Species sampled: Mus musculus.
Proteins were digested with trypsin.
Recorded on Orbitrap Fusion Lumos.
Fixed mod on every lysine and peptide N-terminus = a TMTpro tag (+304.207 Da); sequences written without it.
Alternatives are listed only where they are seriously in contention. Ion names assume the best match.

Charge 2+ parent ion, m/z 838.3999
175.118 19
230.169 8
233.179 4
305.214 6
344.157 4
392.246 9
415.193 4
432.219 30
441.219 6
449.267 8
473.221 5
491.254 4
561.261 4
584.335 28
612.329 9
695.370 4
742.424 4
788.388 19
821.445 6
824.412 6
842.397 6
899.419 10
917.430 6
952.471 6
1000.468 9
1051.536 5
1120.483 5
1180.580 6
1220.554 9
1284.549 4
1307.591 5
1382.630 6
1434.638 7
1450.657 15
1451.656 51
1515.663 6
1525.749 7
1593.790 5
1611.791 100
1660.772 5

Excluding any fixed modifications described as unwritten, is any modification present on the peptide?
Reportable modification: yes; oxidation on M4.

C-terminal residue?
Arginine (R)

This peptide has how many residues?
The peptide has 13 residues.

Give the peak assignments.
y1+ +R at 175.12, y4+ +AGE at 432.22, y5+ +E at 561.26, y8+ +GAV at 788.39, y9+ +E at 917.43, y12+ +GYM[+15.9949] at 1284.55, b1+ +S at 392.25, b2+ +G at 449.27, b3+ +Y at 612.33, y3-NH3+ at 344.16, y4-NH3+ at 415.19, y9-H2O+ at 899.42, y10-CH4SO+ at 1000.47, y12-CH4SO+ at 1220.55, b4-CH4SO+ at 695.37, b5-CH4SO+ at 824.41, b7-CH4SO+ at 952.47, b8-CH4SO+ at 1051.54, b9-CH4SO+ at 1180.58, a3+ at 584.34, tag ion at 305.21

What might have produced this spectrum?
1. SGYM[+15.9949]EGAVEAGER (confidence 99%)

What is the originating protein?
Amine oxidase [flavin-containing] B (Maob, Q8BW75), residues 433 to 445; the same sequence is also encoded elsewhere (other genes: 1).

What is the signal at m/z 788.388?
m/z 788.388: y8+, the last 8 residues (GAVEAGER), charge 1+.

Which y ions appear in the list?
y1, y4, y5, y8, y9 and y12.